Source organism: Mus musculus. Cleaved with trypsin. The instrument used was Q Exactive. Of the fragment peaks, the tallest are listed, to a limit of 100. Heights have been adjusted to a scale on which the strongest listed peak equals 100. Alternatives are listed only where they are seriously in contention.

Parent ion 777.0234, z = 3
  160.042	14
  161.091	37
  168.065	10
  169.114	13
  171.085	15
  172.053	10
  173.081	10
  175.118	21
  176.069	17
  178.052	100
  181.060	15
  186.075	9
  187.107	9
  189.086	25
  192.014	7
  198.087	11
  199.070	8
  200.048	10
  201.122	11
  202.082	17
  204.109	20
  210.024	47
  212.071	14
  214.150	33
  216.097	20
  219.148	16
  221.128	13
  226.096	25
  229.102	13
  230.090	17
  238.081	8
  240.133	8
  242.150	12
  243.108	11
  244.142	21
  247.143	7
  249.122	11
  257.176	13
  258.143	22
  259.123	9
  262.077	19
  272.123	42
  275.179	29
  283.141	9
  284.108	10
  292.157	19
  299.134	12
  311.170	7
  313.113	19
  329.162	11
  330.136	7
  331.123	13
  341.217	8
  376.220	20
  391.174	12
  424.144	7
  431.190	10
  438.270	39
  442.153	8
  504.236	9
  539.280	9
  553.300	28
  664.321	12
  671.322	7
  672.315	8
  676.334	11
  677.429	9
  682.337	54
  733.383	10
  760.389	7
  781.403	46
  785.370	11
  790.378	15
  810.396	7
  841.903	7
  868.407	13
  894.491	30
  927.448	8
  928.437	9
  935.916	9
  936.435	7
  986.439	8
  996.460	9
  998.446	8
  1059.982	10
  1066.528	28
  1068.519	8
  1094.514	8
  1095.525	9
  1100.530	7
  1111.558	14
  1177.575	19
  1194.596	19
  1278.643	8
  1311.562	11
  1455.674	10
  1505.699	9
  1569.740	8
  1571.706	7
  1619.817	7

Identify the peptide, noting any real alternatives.
#1 TSQNSELNNM[Oxidation]QD[Carbamidomethyl]LVEDYKK [strong, 90%]

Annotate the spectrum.
161.09 (a2), 189.09 (b2), 299.13 (b3-H2O), 313.11 (int NSE-H2O), 331.12 (int NSE), 431.19 (b4), 438.27 (y3), 553.30 (y4), 664.32 (y5-H2O), 671.32 (y10^2), 682.34 (y5), 781.40 (y6), 785.37 (y12^2), 841.90 (y13^2), 894.49 (y7), 998.45 (y16-NH3^2), 1066.53 (y8), 1177.58 (y9-NH3), 1194.60 (y9), 1455.67 (y11), 1569.74 (y12)